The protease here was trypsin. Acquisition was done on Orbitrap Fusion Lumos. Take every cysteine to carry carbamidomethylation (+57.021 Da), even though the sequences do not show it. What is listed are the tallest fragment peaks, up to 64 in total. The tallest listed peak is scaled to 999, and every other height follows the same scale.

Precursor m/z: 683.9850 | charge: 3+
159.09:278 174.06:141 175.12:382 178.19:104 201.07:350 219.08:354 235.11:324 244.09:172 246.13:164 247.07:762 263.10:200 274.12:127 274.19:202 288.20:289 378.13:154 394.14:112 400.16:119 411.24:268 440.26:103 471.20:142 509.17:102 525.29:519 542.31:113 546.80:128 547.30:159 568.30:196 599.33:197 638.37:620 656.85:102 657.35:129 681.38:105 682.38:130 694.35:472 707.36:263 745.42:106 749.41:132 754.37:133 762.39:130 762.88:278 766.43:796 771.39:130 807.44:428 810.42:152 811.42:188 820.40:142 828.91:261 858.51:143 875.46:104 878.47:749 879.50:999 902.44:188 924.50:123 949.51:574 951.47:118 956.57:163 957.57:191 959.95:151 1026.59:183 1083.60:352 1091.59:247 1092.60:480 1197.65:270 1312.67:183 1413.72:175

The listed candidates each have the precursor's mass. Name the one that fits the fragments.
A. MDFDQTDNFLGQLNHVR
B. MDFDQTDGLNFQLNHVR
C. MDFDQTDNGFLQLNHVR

Option: C; peptide: MDFDQTDNGFLQLNHVR. Count of matched b and y ions: 21 for A, 19 for B and 23 for C.

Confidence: 99%
Ion assignments: 175.12 [y1] | 219.08 [a2] | 235.11 [internal DF-CO] | 244.09 [internal DQ] | 247.07 [b2] | 263.10 [internal DF] | 274.19 [y2] | 378.13 [internal DFD] | 394.14 [b3] | 411.24 [y3] | 440.26 [y7 2+] | 509.17 [b4] | 525.29 [y4] | 542.31 [y9 2+] | 599.33 [y10 2+] | 638.37 [y5] | 656.85 [y11 2+] | 657.35 [y11 2+ isotope] | 707.36 [y12 2+] | 749.41 [y6-NH3] | 762.39 [y13-H2O 2+] | 762.88 [y13-NH3 2+] | 766.43 [y6] | 771.39 [y13 2+] | 820.40 [y14-NH3 2+] | 828.91 [y14 2+] | 902.44 [y15 2+] | 959.95 [y16 2+] | 1026.59 [y8] | 1083.60 [y9] | 1197.65 [y10] | 1312.67 [y11] | 1413.72 [y12]
Further peaks fit a co-eluting peptide: KISSIQSIVPALEIANAHR (3+), giving 568.30 [y5] | 681.38 [y6] | 810.42 [y7] | 1091.59 [y10]